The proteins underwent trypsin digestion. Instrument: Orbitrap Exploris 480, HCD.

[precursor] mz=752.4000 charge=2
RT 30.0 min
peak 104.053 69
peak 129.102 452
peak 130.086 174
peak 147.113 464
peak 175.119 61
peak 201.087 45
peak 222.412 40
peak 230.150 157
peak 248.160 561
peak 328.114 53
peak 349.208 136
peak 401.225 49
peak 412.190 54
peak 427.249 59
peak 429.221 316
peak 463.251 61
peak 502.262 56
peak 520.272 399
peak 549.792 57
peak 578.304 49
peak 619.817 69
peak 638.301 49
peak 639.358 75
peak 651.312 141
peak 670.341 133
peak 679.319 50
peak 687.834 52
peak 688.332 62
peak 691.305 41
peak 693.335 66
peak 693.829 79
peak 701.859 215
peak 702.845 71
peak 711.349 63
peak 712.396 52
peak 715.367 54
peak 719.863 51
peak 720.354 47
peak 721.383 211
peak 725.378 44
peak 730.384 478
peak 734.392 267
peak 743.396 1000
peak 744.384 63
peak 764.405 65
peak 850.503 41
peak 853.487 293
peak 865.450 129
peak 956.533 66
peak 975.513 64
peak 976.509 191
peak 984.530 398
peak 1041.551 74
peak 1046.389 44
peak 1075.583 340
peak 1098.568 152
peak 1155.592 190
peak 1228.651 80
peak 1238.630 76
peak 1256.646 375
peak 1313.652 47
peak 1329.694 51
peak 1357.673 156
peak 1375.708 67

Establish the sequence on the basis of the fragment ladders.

With a charge of 2+, the precursor at m/z 752.4000 amounts to 1502.785 Da as a neutral molecule.

From the C-terminus, the y series, with water plus one proton (19.018) as its origin:
y1 147.113: +128.095 = K
y2 248.160: +101.047 = T
y3 349.208: +101.048 = T
y ion 463.251: +114.043 = maybe N, or G + G
y ion 520.272: +57.021 = G
y ion 651.312: +131.040 = M
y ion 764.405: +113.093 = L/I
y ion 865.450: +101.045 = T
y ion 1075.583: +210.133 = maybe L/I + P; order not shown
Gap from the last y ion to MH+: 428.21 = an unassigned stretch

Here is the b series, read from the N-terminus and starting from a proton (1.007):
b ion 429.221: +428.214 = an unassigned stretch
b ion 639.358: +210.137 = maybe L/I + P; order not shown
b ion 853.487: +214.129 = maybe L/I + T; order not shown
b ion 984.530: +131.043 = M
b ion 1041.551: +57.021 = G
b ion 1098.568: +57.017 = G
b ion 1155.592: +57.024 = G
b ion 1256.646: +101.054 = T
What is left from the last b ion to MH+ less water: 229.14 = maybe K + T; order not shown

Partial sequence: [428.214][210.137]TLMGGGTTK. Read L as L or I.

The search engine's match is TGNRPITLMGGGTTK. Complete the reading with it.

428.214 Da is TGNR, whose residues add up to 428.213.
210.137 Da is PI, whose residues add up to 210.137.
Whole peptide: calculated 1502.788 Da, measured 1502.785.

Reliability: 0.99
Interpreted peaks:
y1: 147.113
y2: 248.160
y3: 349.208
y5: 463.251
y6: 520.272
y7: 651.312
y8: 764.405
y9: 865.450
y11: 1075.583
b4: 429.221
b6: 639.358
b8: 853.487
b8^2: 427.249
b9: 984.530
b10: 1041.551
b11: 1098.568
b11^2: 549.792
b12: 1155.592
b12^2: 578.304
b13: 1256.646
b14: 1357.673
y1-18: 129.102
y1-17: 130.086
y2-18: 230.150
y6-18: 502.262
b4-17: 412.190
b13-18: 1238.630
b13-18^2: 619.817
b14-18^2: 670.341
a4: 401.225
a9: 956.533
a13: 1228.651
a14: 1329.694
parent-18^2: 743.396
Imm-M: 104.053